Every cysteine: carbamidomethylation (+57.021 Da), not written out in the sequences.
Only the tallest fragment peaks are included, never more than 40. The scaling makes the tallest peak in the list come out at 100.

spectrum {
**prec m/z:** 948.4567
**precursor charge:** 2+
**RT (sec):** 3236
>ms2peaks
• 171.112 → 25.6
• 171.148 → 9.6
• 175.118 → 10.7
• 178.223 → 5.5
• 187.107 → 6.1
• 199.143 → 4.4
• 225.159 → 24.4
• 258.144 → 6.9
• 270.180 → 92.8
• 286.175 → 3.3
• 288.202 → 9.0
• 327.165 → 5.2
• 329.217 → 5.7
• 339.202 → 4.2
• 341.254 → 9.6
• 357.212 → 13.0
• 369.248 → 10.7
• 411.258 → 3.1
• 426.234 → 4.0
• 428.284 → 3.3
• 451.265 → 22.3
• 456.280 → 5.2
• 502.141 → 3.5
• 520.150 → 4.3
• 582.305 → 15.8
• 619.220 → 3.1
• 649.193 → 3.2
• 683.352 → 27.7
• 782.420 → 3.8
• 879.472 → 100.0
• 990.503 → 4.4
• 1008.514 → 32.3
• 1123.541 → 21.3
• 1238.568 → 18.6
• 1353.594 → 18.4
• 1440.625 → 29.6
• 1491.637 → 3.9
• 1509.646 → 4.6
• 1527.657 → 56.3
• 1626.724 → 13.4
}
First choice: GLVVSSDDDEPVTMYLR
Confidence: 99%
Modified residues: none; Molecular formula: C81H130N20O30S; Calculated monoisotopic mass: 1894.8982 Da; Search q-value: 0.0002; Order taken from the database: G1-L2
Fragment assignments:
879.47: y_7
270.18: b_3
1527.66: y_13
1008.51: y_8
1440.63: y_12
683.35: y_5
171.11: b_2
451.27: y_3
1123.54: y_9
1238.57: y_10
1353.59: y_11
582.31: y_4
1626.72: y_14
175.12: y_1
369.25: b_4
171.15: VV-CO internal
341.25: a_4
288.20: y_2
187.11: VS internal
456.28: b_5
1509.65: y_13-H2O
199.14: VV internal
990.50: y_8-H2O
782.42: y_6
428.28: a_5
286.18: VVS internal

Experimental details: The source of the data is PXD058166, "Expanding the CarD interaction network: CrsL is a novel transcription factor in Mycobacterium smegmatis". The specimen is from Mycolicibacterium smegmatis. Digestion of the proteins employed trypsin. Spectra were acquired by HCD fragmentation; the instrument was Orbitrap Fusion Lumos.